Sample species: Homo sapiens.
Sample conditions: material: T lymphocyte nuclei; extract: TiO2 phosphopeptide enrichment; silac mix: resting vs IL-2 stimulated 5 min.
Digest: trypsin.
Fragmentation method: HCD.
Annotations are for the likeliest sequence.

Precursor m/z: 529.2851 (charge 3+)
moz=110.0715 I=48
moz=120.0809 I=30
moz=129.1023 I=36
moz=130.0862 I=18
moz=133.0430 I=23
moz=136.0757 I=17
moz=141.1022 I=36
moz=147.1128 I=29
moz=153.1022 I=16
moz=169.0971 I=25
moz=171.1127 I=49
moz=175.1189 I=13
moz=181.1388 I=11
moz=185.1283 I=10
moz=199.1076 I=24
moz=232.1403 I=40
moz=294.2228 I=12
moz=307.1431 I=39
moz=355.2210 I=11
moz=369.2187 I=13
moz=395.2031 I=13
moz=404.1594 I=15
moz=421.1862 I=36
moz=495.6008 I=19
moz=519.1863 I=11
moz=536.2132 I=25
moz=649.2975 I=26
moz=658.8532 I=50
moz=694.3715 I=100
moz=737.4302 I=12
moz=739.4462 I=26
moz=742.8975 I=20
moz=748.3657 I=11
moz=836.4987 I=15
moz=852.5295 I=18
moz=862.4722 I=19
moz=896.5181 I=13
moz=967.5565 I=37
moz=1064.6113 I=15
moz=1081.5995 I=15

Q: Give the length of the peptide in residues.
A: Its length is 14 residues.

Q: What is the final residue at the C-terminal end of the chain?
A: Lysine [K].

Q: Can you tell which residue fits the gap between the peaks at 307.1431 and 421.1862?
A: It works out to 114.0431, which fits asparagine (N) (residue mass 114.0429).

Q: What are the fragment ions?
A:
147.1128 y(1) +K
307.1431 y(2) +C(cam)
421.1862 y(3) +N
536.2132 y(4) +D
649.2975 y(5) +L
748.3657 y(6) +V
658.8532 y(11) 2+
694.3715 y(12) 2+ +A
742.8975 y(13) 2+ +P
495.6008 y(13) 3+
199.1076 b(2) +TP
129.1023 y(1)-H2O
130.0862 y(1)-NH3
404.1594 y(3)-NH3
519.1863 y(4)-NH3
171.1127 a(2)
141.1022 int(PA-CO)
169.0971 int(PA)
133.0430 immonium C(cam)

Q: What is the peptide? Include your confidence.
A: TPAAVRELVLDNC(cam)K, probability 0.99